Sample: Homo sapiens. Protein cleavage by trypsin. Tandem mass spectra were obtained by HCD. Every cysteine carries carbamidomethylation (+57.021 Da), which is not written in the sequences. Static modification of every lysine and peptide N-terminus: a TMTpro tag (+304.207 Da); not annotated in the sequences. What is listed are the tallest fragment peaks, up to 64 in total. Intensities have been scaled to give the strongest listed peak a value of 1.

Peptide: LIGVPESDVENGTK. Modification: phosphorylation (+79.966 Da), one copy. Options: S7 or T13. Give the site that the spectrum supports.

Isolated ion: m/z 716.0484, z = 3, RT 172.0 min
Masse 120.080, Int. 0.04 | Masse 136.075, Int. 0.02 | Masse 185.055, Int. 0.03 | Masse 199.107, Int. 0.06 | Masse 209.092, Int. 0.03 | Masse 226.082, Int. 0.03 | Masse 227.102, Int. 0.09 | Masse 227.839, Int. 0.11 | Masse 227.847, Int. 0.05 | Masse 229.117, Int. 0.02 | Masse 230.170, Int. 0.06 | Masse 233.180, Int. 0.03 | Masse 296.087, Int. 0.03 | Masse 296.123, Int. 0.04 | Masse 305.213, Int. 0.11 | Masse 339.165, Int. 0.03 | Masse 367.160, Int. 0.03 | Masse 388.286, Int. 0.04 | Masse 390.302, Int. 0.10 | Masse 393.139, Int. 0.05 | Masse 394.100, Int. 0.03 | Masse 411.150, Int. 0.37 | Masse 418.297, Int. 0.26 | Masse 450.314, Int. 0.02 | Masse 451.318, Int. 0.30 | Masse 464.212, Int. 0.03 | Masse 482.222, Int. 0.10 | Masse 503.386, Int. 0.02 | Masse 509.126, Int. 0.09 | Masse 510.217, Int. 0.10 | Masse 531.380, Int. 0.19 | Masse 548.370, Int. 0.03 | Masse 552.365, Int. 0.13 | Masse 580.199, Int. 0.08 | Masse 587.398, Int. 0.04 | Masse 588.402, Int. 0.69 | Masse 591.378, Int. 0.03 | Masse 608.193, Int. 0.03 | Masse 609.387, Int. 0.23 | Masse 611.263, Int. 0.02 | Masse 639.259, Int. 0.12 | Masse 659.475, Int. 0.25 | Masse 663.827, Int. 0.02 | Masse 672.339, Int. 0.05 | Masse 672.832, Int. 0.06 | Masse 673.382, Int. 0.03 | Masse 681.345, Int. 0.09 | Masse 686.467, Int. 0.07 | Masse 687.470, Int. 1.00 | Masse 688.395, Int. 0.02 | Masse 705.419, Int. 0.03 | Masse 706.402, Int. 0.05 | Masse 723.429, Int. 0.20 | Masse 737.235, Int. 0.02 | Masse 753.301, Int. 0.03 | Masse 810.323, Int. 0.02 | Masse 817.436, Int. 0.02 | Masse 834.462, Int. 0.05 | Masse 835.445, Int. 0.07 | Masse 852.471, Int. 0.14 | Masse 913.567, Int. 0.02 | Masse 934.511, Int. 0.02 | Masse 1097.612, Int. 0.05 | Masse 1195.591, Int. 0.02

Compatible with y3 at 609.387, y4 at 723.429 and y5 at 852.471: S7. Not compatible: T13. It is on S7, making the peptide LIGVPES[Phospho]DVENGTK.

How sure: very high, 99%
Marked peaks: 199.11 = internal PE-CO | 209.09 = internal PE-H2O | 227.10 = internal PE | 229.12 = internal VE | 305.21 = whole tag | 390.30 = a1 | 394.10 = internal PES[Phospho] | 418.30 = b1 | 451.32 = y1 | 503.39 = a2 | 509.13 = internal PES[Phospho]D | 531.38 = b2 | 552.37 = y2 | 588.40 = b3 | 591.38 = y3-H2O | 608.19 = internal PES[Phospho]DV | 609.39 = y3 | 659.48 = a4 | 681.35 = y10-H3PO4++ | 687.47 = b4 | 705.42 = y4-H2O | 706.40 = y4-NH3 | 723.43 = y4 | 737.24 = internal PES[Phospho]DVE | 834.46 = y5-H2O | 835.45 = y5-NH3 | 852.47 = y5 | 913.57 = b6 | 934.51 = y6-NH3 | 1097.61 = b8-H3PO4 | 1195.59 = b8